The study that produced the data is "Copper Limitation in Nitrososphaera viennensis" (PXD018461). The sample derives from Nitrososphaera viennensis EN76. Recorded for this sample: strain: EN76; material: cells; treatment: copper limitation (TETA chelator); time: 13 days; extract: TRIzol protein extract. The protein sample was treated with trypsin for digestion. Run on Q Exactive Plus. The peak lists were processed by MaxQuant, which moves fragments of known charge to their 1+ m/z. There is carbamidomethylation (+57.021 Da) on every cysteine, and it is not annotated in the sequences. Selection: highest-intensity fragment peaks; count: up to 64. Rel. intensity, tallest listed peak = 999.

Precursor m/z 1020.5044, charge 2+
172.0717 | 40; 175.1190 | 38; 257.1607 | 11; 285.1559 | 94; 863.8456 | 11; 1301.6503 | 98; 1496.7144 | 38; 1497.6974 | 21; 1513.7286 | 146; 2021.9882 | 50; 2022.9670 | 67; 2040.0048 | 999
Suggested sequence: NGIIEPDETTYAYLRER [90%]
PTMs: none
Monoisotopic mass: 2038.9960 Da
Matched intensity: 91%
Bonds covered: 5 of 16
Identified fragments:
mz,ion
172.0717,b2
175.1190,y1
257.1607,a3
285.1559,b3
1301.6503,y10
1496.7144,y12-NH3
1513.7286,y12
2040.0048,precursor